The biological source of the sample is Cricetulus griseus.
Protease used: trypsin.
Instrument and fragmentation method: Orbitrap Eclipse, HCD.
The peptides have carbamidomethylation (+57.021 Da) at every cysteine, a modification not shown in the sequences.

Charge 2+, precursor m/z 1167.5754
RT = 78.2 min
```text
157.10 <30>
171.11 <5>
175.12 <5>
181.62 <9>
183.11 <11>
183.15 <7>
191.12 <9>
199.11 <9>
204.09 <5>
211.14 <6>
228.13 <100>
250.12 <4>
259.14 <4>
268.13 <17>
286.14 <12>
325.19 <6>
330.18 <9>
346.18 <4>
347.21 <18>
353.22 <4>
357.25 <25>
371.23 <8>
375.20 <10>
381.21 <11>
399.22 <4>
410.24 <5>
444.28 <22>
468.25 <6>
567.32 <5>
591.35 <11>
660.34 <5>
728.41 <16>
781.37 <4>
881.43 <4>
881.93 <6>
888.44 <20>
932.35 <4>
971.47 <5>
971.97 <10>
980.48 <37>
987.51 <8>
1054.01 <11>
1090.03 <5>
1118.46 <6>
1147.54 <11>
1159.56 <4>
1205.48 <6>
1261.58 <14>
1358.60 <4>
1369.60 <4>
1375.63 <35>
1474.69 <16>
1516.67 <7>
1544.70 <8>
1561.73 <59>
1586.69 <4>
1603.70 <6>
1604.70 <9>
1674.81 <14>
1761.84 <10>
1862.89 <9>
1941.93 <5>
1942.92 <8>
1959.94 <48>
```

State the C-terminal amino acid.
Lysine [K].

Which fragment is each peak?
ion	m/z
b3	228.13
y13	1561.73
y17	1959.94
y17(2+)	980.48
y11	1375.63
b2	157.10
y3	357.25
y4	444.28
y7	888.44
a4	347.21
int PTS-H2O	268.13
y6	728.41
y12	1474.69
y14	1674.81
y10	1261.58
int PTS	286.14
y9	1147.54
y18(2+)	1054.01
y5	591.35
y17-NH3(2+)	971.97
b4	375.20
y15	1761.84
int PT	199.11
y16	1862.89
y17-NH3	1942.92
y8	987.51
y13-NH3	1544.70
int PL-CO	183.15
int PL	211.14
y15(2+) M+1	881.93
b7	660.34
y17-H2O(2+)	971.47
int VA	171.11
y17-H2O	1941.93
y13(2+)	781.37
y11-NH3	1358.60
y15(2+)	881.43
int PTSI	399.22
int FPT	346.18

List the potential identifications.
GVAFPTSISVNNCVCHFSPLK
Assignment confidence: very strong, 99%
Competing matches: n/a

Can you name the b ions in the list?
b2, b3, b4 and b7.

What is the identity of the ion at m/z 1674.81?
m/z 1674.81 is identified as y14, representing the last 14 residues (ISVNNCVCHFSPLK), charge 1+.

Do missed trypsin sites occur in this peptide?
Zero missed sites.

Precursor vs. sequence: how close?
The error is +2.8 ppm relative to the theoretical m/z of 1167.5721.